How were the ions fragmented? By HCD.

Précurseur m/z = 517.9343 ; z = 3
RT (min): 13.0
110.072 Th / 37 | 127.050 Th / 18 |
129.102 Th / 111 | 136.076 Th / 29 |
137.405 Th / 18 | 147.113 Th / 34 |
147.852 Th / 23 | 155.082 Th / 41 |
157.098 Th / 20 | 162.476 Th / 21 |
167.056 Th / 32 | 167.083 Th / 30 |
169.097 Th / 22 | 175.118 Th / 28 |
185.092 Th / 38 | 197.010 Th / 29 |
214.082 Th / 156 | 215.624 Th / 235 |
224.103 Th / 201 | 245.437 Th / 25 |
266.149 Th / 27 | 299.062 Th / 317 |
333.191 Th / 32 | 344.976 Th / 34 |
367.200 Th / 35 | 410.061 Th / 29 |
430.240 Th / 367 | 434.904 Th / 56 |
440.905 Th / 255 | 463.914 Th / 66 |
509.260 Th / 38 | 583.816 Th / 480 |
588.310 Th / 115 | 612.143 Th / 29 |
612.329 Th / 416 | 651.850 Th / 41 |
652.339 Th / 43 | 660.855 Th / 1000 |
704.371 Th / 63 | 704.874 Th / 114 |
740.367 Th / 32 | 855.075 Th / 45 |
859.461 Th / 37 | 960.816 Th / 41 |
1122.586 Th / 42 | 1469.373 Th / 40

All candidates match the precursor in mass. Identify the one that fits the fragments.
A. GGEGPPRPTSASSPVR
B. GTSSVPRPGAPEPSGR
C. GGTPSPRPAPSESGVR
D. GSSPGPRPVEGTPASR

Best fit: D

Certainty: very strong, 99%
Assignments: y1+ +R at 175.12, y3+ +AS at 333.19, y4+ +P at 430.24, y4++ at 215.62, y5++ +T at 266.15, y6+ +G at 588.31, y11++ at 583.82, y12++ +G at 612.33, y13++ +P at 660.86, y13+++ at 440.91, y14++ +S at 704.37, y13-H2O++ at 651.85, y13-NH3++ at 652.34, b2-H2O+ at 127.05, b3-H2O+ at 214.08, int PG at 155.08, int SP-CO at 157.10, int SP-H2O at 167.08, int PA at 169.10, int SP at 185.09